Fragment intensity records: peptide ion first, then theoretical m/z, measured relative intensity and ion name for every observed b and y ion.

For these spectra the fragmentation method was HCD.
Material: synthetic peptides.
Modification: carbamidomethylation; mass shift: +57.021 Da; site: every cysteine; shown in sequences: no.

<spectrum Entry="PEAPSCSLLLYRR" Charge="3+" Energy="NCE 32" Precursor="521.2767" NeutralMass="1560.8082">
<mass>175.119 227.103 298.140 460.787 494.283 540.803 584.319 607.367 632.845 668.364 720.452 732.885</mass>
<RelativeIntensity>7 32 12 1 1 3 8 2 85 100 1 65</RelativeIntensity>
<ion>"y1" "b2" "b3" "y7^2" "y3" "y8^2" "y9^2" "y4" "y10^2" "y11^2" "y5" "y12^2"</ion>
</spectrum>

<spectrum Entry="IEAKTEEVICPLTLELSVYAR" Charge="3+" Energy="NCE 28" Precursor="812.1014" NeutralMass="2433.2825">
<mass>175.119 243.134 246.156 409.219 450.737 508.288 587.295 595.320 631.361 708.404 711.376 742.887 801.399 837.446 900.467 950.531 1013.551 1051.578 1164.662 1173.582 1261.715 1383.719 1421.746</mass>
<RelativeIntensity>22 56 11 19 11 19 17 64 28 64 28 19 22 67 64 72 72 100 17 47 92 8 11</RelativeIntensity>
<ion>"y1" "b2" "y2" "y3" "b8^2" "y4" "b10^2" "y5" "y11^2" "y6" "y12^2" "b13^2" "b7" "y7" "b8" "y8" "b9" "y9" "y10" "b10" "y11" "b12" "y12"</ion>
</spectrum>

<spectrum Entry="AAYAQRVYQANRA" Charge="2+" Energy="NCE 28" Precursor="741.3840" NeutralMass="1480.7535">
<mass>143.081 246.156 306.145 360.199 377.182 431.236 526.270 559.295 661.342 696.860 705.865 722.358 760.410 821.426 923.473 1051.532 1122.569 1236.612</mass>
<RelativeIntensity>2 1 8 3 3 4 1 4 5 20 100 8 4 8 5 5 4 2</RelativeIntensity>
<ion>"b2" "y2" "b3" "y3" "b4" "y4" "b9^2" "y5" "b6" "b12^2" "y12^2" "y6" "b7" "y7" "b8" "b9" "b10" "b11"</ion>
</spectrum>